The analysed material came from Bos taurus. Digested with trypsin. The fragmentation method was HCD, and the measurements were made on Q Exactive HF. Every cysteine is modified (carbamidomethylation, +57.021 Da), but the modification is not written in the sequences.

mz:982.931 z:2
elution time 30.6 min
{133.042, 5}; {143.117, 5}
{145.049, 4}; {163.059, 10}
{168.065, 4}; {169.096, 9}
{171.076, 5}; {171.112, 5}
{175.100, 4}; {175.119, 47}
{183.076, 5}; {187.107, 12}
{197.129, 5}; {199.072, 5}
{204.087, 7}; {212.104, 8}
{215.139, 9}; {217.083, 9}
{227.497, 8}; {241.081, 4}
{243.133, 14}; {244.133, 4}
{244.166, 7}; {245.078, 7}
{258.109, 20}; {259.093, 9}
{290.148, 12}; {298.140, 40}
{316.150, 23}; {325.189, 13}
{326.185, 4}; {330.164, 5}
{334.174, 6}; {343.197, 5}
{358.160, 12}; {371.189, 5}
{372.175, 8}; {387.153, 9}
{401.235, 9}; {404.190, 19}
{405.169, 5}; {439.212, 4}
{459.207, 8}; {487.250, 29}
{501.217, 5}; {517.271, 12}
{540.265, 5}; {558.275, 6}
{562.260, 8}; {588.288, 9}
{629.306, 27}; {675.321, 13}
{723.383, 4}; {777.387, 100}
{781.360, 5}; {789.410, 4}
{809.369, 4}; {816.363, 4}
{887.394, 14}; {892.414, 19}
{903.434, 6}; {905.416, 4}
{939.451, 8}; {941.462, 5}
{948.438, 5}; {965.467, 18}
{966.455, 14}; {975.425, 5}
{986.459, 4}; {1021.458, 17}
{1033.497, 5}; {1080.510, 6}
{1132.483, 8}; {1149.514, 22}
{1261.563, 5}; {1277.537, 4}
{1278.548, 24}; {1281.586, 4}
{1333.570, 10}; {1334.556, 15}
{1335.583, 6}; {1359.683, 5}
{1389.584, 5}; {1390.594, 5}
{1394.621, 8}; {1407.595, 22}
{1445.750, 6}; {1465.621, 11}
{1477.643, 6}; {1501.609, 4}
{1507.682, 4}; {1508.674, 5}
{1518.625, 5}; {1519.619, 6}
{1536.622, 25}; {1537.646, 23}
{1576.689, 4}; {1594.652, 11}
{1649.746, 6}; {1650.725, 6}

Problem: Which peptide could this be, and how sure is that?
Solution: VSEIEEEQEDPYLNDR (probable)

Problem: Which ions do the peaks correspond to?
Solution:
b2-H2O	169.096
y1	175.119
b2	187.107
int. SE-H2O	199.072
int. EI-CO	215.139
int. SE	217.083
int. EE-H2O	241.081
int. EI	243.133
int. ED	245.078
int. EQ	258.109
int. EE	259.093
y2	290.148
b3-H2O	298.140
b3	316.150
int. SEI	330.164
int. EIE	372.175
int. EEQ	387.153
y3	404.190
int. SEIE	459.207
int. EIEE	501.217
y4	517.271
b5-H2O	540.265
b5	558.275
y6	777.387
b7	816.363
y7	892.414
y8	1021.458
y9-NH3	1132.483
y9	1149.514
y10	1278.548
y11-H2O	1389.584
y11-NH3	1390.594
y11	1407.595
y12-H2O	1518.625
y12-NH3	1519.619
y12	1536.622
y13	1649.746

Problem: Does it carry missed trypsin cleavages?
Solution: None.

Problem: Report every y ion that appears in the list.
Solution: y1, y2, y3, y4, y6, y7, y8, y9, y10, y11, y12 and y13.

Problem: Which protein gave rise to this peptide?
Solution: Fibulin-1 (FBLN1, A0A3Q1MJB2), residues 167 to 182.